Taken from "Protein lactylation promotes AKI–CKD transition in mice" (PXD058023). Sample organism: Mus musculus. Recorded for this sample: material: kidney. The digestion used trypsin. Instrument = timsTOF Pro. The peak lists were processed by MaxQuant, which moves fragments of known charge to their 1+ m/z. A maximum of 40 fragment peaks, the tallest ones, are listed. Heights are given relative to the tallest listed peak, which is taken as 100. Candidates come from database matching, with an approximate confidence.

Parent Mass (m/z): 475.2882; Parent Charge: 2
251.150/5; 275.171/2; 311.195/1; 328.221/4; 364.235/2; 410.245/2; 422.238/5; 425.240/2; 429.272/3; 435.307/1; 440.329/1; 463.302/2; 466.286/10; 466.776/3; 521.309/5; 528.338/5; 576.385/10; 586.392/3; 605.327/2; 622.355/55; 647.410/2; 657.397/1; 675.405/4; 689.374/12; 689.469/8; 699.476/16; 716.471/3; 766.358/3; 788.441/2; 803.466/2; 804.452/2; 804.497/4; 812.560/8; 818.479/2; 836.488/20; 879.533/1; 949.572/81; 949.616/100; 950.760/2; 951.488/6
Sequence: LK(+86.04)TVFQK (very likely, 90%)
Modified residues: hydroxyisobutyrylation on K2 | Theoretical neutral mass: 948.5644 Da | Backbone bonds with an ion: 6 of 6 | Measured neutral mass: 948.562 Da
Ions assigned:
  275.171 y(2)
  311.195 b(2)-NH3
  328.221 b(2)
  422.238 y(3)
  429.272 b(3)
  466.286 prec-H2O^2
  466.776 prec-NH3^2
  521.309 y(4)
  528.338 b(4)
  605.327 y(5)-NH3
  622.355 y(5)
  647.410 a(5)
  657.397 b(5)-H2O
  675.405 b(5)
  803.466 b(6)
  818.479 y(6)-H2O
  836.488 y(6)
  949.572 prec